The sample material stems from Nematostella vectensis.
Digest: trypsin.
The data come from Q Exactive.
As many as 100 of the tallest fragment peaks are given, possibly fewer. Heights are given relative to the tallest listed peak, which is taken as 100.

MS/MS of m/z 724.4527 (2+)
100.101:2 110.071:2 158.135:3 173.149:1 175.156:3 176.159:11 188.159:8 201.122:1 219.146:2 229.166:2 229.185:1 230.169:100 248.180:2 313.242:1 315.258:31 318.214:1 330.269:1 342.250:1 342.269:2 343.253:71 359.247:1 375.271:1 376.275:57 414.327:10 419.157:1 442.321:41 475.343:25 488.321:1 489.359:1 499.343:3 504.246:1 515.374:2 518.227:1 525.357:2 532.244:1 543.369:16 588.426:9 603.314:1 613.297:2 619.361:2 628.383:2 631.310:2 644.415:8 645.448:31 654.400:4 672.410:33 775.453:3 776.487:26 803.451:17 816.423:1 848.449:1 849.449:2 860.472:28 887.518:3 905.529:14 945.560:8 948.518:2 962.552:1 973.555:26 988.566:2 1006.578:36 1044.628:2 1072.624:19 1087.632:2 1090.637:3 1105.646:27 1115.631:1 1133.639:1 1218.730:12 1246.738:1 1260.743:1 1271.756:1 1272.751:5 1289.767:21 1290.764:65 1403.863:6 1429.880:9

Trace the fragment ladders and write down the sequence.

Precursor: m/z 724.4527; charge: 2+; neutral mass: 1446.891 Da.

Starting from water plus a proton (19.018), the y series reads from the C-terminus:
y1 376.275: +357.257 = K(+229.16)
y2 475.343: +99.068 = V
y3 588.426: +113.083 = L/I
y4 645.448: +57.022 = G
y5 776.487: +131.039 = M
y6 905.529: +129.042 = E
y7 1006.578: +101.049 = T
y8 1105.646: +99.068 = V
MH+ exceeds the last y ion by 342.25, corresponding to L/I with the terminal +229.16

b ions read from the N-terminal end; the starting point is a proton (1.007):
b1 343.253: +342.246 = L/I with the terminal +229.16
b2 442.321: +99.068 = V
b3 543.369: +101.048 = T
b4 672.410: +129.041 = E
b5 803.451: +131.041 = M
b6 860.472: +57.021 = G
b7 973.555: +113.083 = L/I
b8 1072.624: +99.069 = V
From: last b ion; to: whole peptide (MH+ - H2O); difference: 357.26 = K(+229.16)

The sequence assigned to this spectrum is [TMT6plex]-LVTEMGLVK[TMT6plex], and its computed mass is 1446.889 Da. The mass differences alone cannot distinguish L from I.

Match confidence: 99%
Annotation: internal VT = 201.12; tag ion = 230.17; a1 = 315.26; b1 = 343.25; y1-17 = 359.25; y1 = 376.28; a2 = 414.33; internal TEMG = 419.16; b2 = 442.32; y2 = 475.34; a3 = 515.37; b3-18 = 525.36; b3 = 543.37; y3 = 588.43; a4 = 644.42; y4 = 645.45; b4-18 = 654.40; b4 = 672.41; a5 = 775.45; y5 = 776.49; b5 = 803.45; b6 = 860.47; y6-18 = 887.52; y6 = 905.53; a7 = 945.56; b7 = 973.56; y7-18 = 988.57; y7 = 1006.58; a8 = 1044.63; b8 = 1072.62; y8-18 = 1087.63; y8 = 1105.65